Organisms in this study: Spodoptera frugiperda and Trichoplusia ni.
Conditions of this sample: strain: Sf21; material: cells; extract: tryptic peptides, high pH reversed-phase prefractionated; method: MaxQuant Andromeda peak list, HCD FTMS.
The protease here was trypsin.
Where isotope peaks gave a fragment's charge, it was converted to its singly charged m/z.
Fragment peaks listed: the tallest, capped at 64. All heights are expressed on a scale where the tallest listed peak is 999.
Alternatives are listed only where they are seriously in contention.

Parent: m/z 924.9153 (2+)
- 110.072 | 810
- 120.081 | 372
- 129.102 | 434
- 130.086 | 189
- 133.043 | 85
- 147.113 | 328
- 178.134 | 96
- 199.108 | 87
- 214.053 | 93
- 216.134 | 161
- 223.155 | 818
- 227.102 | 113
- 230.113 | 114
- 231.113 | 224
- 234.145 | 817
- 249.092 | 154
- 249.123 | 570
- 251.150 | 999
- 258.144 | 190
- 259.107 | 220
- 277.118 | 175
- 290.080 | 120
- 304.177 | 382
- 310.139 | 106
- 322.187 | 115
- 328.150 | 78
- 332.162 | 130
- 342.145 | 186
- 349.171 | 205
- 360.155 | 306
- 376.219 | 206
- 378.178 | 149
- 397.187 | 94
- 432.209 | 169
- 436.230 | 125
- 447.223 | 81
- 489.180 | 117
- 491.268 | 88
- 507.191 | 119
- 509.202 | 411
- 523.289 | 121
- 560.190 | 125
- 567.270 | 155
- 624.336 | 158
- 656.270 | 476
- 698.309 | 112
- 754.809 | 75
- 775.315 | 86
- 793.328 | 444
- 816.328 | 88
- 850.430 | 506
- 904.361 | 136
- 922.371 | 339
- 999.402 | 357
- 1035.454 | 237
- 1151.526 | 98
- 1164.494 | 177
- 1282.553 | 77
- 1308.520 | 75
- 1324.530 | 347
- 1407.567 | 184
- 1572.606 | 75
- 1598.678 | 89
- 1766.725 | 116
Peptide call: HLANMMGEDPETFTQK (prob. 99%)
Chemical formula: C78H121N21O27S2; Calculated mass: 1847.8182 Da; Explained intensity: 53%; Observed mass: 1847.816 Da
What each peak is:
110.07: imm. H
120.08: imm. F
129.10: y1-H2O
130.09: y1-NH3
147.11: y1
199.11: internal PE-CO
223.16: a2
227.10: internal PE
230.11: internal TQ
231.11: internal TF-H2O
249.12: internal TF
251.15: b2
258.14: y2-NH3
304.18: b3-H2O
310.14: internal PET-H2O
322.19: b3
328.15: internal PET
376.22: y3
436.23: b4
523.29: y4
567.27: b5
624.34: y5
698.31: b6
850.43: y7
999.40: b9
1151.53: y10
1282.55: y11
1598.68: y14